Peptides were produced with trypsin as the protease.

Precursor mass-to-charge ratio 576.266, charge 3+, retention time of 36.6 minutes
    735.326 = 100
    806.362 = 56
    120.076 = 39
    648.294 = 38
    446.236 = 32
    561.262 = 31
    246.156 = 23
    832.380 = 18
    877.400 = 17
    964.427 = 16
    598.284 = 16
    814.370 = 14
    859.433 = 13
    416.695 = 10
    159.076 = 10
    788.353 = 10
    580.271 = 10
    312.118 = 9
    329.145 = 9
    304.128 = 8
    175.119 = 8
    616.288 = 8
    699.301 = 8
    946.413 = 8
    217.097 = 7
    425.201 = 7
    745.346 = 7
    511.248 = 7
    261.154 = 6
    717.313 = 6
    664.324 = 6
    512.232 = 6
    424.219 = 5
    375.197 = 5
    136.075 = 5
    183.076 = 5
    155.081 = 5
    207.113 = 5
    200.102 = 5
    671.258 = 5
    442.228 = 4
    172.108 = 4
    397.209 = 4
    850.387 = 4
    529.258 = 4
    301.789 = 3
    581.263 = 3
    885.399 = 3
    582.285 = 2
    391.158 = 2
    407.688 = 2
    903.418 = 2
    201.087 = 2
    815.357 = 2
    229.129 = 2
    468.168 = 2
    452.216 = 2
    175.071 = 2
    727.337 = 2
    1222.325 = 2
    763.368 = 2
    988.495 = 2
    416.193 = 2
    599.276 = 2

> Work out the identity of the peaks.
159.076 (int SA), 172.108 (a2), 175.071 (int SS), 175.119 (y1), 183.076 (b2-NH3), 200.102 (b2), 201.087 (int AE), 229.129 (y2-NH3), 246.156 (y2), 312.118 (b3-NH3), 329.145 (b3), 375.197 (y3), 424.219 (b4-H2O), 425.201 (b4-NH3), 442.228 (b4), 446.236 (y4), 511.248 (b5-H2O), 512.232 (b5-NH3), 529.258 (b5), 561.262 (y5), 598.284 (b6-H2O), 616.288 (b6), 648.294 (y6), 717.313 (y7-H2O), 735.326 (y7), 745.346 (b7-H2O), 788.353 (y8-H2O), 806.362 (y8), 832.380 (b8-H2O), 850.387 (b8), 877.400 (y9), 903.418 (b9-H2O), 946.413 (y10-H2O), 964.427 (y10)

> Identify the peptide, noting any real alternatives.
QAELSSFSAASSDAEAR
Certainty: firm